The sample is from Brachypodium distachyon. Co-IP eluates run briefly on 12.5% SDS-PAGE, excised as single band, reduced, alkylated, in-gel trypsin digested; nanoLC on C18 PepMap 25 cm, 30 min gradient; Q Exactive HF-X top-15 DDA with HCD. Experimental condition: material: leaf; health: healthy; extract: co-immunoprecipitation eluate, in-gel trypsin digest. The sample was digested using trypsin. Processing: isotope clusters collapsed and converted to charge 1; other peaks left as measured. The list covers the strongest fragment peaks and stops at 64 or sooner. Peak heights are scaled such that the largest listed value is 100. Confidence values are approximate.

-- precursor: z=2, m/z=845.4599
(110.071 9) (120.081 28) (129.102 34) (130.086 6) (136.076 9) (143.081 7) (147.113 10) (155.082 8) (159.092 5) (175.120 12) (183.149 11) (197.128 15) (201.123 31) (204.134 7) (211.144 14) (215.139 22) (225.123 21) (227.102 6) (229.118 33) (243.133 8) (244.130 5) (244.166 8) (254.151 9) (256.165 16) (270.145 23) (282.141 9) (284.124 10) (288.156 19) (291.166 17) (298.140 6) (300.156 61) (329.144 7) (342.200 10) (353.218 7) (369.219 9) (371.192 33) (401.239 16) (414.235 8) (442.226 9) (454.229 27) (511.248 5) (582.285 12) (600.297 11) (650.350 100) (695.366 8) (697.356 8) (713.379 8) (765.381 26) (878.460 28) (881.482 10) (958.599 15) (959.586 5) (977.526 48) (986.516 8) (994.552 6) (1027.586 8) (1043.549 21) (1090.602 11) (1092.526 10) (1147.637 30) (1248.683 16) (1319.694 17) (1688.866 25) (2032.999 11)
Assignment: DIAAATGIVLDPVYSGK
Probability correct: 99%
Formula: C76H124N18O25; Calculated mass: 1688.8985 Da; Explained intensity: 60%; Cleavages seen: 14 of 16; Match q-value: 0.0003; Measured neutral mass: 1688.905 Da; Residues whose order the peaks leave open: D1-I2, P12-V13
What each peak is: 147.113 = y(1); 204.134 = y(2); 291.166 = y(3); 454.229 = y(4); 650.350 = y(6); 765.381 = y(7); 878.460 = y(8); 977.526 = y(9); 1090.602 = y(10); 1147.637 = y(11); 1248.683 = y(12); 229.118 = b(2); 300.156 = b(3); 371.192 = b(4); 442.226 = b(5); 600.297 = b(7); 713.379 = b(8); 129.102 = y(1)-H2O; 130.086 = y(1)-NH3; 282.141 = b(3)-H2O; 582.285 = b(7)-H2O; 695.366 = b(8)-H2O; 201.123 = a(2); 414.235 = a(5); 143.081 = int(AA); 197.128 = int(PV); 244.130 = int(AAT); 256.165 = int(IAA); 136.076 = imm(Y)